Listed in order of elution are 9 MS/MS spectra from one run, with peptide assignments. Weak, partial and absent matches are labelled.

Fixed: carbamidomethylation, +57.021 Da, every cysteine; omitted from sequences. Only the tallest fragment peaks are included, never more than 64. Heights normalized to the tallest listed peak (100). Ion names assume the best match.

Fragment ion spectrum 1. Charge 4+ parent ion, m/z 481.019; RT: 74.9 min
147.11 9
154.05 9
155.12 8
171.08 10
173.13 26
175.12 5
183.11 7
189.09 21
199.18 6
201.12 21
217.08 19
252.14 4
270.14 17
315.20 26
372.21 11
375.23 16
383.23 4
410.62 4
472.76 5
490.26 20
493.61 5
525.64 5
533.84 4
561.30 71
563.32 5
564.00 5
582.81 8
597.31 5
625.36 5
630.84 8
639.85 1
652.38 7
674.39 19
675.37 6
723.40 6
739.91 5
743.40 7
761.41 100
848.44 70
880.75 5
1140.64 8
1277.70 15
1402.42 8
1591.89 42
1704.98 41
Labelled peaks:
  147.11 y1 +K
  315.20 y3 +PA
  652.38 y6 +SHI
  739.91 y13++
  493.61 y13+++
  1591.89 y14 +I
  1704.98 y15 +L
  217.08 b2 +SE
  201.12 y2-NH3
  189.09 a2
Top hit: SELIERLATQQSHIPAK - highly likely
Likely co-fragmented peptide: LSSLADLSR (2+), giving y1 175.12, y3 375.23, y4 490.26, y5 561.30, y6 674.39, y7 761.41, y8 848.44

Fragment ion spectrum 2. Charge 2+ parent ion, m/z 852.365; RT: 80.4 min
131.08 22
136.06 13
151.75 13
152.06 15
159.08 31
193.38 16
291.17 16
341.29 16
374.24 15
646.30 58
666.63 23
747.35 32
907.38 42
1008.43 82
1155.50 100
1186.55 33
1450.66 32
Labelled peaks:
  291.17 y3 +GSK
  646.30 y6 +PEE
  747.35 y7 +T
  907.38 y8 +C
  1008.43 y9 +T
  1155.50 y10 +F
  159.08 b2 +SA
  131.08 a2
Top hit: SAEGGFFTCTPEEGSK - highly likely

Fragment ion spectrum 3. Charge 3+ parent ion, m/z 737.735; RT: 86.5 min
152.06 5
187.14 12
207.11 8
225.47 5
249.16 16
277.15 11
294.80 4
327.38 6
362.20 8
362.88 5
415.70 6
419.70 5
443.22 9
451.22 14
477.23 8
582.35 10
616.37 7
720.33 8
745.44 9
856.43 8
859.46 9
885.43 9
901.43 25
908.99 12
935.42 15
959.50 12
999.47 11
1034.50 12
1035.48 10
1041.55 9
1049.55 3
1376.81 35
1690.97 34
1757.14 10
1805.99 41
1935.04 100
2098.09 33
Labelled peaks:
  1376.81 y12
  745.44 y13++ +L
  1690.97 y15 +NS
  1805.99 y16 +D
  1935.04 y17 +E
  2098.09 y18 +Y
  1049.55 y18++
  277.15 b2 +IY
  959.50 y17-NH3++
  249.16 a2
Top hit: IYEDNSLTIGHTPLVRLNR - highly likely

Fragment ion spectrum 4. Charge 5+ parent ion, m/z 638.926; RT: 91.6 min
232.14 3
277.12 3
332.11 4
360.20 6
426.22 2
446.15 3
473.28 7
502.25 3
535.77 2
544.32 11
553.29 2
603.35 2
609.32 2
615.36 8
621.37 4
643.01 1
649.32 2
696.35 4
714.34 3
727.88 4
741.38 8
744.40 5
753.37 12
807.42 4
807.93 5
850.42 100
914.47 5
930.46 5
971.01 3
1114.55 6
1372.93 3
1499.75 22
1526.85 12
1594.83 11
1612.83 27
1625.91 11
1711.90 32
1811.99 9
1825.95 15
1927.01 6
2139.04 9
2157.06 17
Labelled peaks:
  609.32 y5
  696.35 y6 +S
  753.37 y7 +G
  850.42 y8 +P
  1499.75 b13
  1612.83 b14 +I
  1711.90 b15 +V
  1825.95 b16 +N
  1927.01 b17 +T
  643.01 b17+++
  2157.06 b19 +DD
  1114.55 b20++ +A
  741.38 b13-H2O++
  1594.83 b14-H2O
  2139.04 b19-H2O
  332.11 int. TDD
  446.15 int. NTDD
Top hit: SAKLPHDRYQTTTIVNTDDAIPGSGMFVR - highly likely

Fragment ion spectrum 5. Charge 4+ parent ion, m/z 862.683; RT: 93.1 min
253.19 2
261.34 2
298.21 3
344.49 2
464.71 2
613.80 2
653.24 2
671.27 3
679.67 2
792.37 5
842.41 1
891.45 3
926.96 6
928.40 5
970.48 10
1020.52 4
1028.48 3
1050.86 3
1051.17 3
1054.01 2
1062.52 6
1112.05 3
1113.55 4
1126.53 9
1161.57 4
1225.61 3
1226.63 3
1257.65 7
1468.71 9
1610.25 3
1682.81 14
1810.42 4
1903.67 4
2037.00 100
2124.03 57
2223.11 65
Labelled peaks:
  1468.71 y13
  792.37 y14++ +D
  1682.81 y15 +V
  891.45 y16++ +V
  926.96 y17++ +A
  970.48 y18++ +S
  2037.00 y19 +P
  679.67 y19+++
  2124.03 y20 +S
  1062.52 y20++
  2223.11 y21 +V
  1112.05 y21++
  1161.57 y22++ +V
  298.21 b3 +IAL
  1126.53 b12
  1225.61 b13 +V
  1054.01 y20-NH3++
Top hit: IALPGDNTADSAVVSPSAVVDETSVAHDEPTARR - highly likely

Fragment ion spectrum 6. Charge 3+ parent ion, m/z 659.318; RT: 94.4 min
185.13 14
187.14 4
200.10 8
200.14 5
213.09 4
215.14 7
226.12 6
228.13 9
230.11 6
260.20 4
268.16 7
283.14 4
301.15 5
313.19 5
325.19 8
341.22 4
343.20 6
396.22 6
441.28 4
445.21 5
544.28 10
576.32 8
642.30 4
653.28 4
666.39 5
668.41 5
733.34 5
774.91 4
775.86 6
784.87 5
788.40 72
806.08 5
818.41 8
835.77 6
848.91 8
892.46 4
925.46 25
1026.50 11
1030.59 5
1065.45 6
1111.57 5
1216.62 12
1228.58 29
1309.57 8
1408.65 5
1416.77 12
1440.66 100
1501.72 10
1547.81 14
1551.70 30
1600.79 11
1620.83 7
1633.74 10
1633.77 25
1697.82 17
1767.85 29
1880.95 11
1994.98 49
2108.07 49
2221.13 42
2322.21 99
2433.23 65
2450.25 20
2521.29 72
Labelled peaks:
  1065.45 y9
  1309.57 y11 +MI
  1408.65 y12 +V
  1633.74 y14 +PQ
  343.20 b4
  325.19 b4-H2O
Top hit: AGLTPQVMIDFSHANSCK - about even
Likely co-fragmented peptide: IAQTLLNLAKQPDAMTHPDGMQIK (4+), giving b2 185.13, y2 260.20, b3 313.19, y5 576.32, y7 788.40, y8 925.46, y9 1026.50, y11 1228.58, y13 1440.66, y16 1767.85, y18 1994.98, y19 2108.07, y21 2322.21, y22 2450.25, y23 2521.29

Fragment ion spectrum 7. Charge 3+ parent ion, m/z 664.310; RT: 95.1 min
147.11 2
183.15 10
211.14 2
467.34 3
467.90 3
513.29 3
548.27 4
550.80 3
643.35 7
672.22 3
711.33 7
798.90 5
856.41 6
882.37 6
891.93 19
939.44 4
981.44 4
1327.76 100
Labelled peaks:
  147.11 y1 +K
  548.27 y5
  711.33 y6 +Y
  939.44 y8 +EV
  882.37 b8
  981.44 b9 +V
Top hit: EHGPNFEAVAEVYNDATK - highly likely

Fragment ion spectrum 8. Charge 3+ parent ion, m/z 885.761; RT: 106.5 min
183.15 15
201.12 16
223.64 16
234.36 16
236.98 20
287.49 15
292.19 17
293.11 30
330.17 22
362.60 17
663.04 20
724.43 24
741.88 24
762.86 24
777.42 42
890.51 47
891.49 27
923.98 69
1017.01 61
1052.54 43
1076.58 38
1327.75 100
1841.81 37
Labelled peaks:
  777.42 y7
  890.51 y8 +L
  1076.58 y9 +W
  923.98 y16++
  1017.01 y17++ +W
  1052.54 y18++ +A
  293.11 int. YE
Top hit: GAYEMAWSQQENALWLATSQSRK - highly likely

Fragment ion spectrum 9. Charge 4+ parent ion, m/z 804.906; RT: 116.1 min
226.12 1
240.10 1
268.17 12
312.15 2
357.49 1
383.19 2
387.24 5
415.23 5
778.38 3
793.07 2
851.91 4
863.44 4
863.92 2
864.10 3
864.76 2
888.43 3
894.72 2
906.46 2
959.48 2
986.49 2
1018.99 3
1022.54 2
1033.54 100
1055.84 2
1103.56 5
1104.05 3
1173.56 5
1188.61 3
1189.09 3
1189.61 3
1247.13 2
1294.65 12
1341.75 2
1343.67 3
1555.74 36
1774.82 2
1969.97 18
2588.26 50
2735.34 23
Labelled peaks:
  1033.54 y9
  1103.56 y19++
  1188.61 y21++ +GL
  2588.26 y23 +PD
  1294.65 y23++
  863.44 y23+++
  2735.34 y24 +F
  312.15 b3 +DVP
  268.17 int. PVA
  415.23 int. PVAF
Top hit: DVPVAFPDGLGLVTICEREDPRDAFVSNK - about even

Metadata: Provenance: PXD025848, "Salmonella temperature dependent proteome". This sample is of Salmonella enterica subsp. enterica serovar Typhimurium str. 14028S origin. The study examines how Salmonella Typhimurium adapts its proteome to growth outside the host, combining nutrient-rich (LB) or minimal (PCN) medium with growth temperatures from 8 °C to 37 °C. Whole-cell lysates of wild-type cultures at late-log phase were analysed by label-free quantification, with three biological replicates per condition. Each lower temperature was compared with 37 °C in the same medium. Recorded for this sample: strain: 14028s (NCTC 12023); genotype: wild type; material: whole cell lysate; treatment: growth temperature 20 °C; medium: LB medium. The digest was prepared with trypsin. The mass spectrometer was Q Exactive.